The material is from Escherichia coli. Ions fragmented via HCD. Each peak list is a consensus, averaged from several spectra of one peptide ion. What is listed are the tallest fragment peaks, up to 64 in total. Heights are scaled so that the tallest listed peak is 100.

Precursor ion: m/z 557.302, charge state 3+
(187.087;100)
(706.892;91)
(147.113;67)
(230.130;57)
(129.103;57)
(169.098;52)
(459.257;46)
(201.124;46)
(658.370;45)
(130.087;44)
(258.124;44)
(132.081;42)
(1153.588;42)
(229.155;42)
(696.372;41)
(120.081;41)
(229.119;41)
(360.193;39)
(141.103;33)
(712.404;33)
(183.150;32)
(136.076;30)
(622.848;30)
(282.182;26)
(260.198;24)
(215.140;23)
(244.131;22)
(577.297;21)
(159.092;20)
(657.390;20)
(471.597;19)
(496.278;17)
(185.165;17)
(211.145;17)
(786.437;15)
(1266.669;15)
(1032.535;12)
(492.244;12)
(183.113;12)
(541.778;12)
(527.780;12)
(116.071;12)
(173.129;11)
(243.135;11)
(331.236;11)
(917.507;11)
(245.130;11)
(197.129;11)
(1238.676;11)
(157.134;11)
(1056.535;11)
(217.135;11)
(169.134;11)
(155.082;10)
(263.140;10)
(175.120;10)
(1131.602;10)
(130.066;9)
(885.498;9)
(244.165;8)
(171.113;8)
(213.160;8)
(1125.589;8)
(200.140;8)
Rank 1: AWPALVDERDSVAIK
Confidence: confident, 99%
Runners-up: n/a
Modifications: none; Molecular formula: C75H120N20O23; Calculated monoisotopic mass: 1668.8835 Da; Share of listed intensity explained: 38%; Order not shown by the fragments: A1-W2, E8-V12
Marked peaks: 129.10 -> y1-H2O, 130.09 -> y1-NH3, 147.11 -> y1, 159.09 -> imm W, 230.13 -> a2, 258.12 -> b2, 260.20 -> y2, 282.18 -> int. PAL, 331.24 -> y3, 459.26 -> y8 2+, 471.60 -> y13 3+, 496.28 -> int. PALVD, 622.85 -> y11 2+, 658.37 -> y12 2+, 706.89 -> y13 2+, 917.51 -> y8, 1032.54 -> y9, 1131.60 -> y10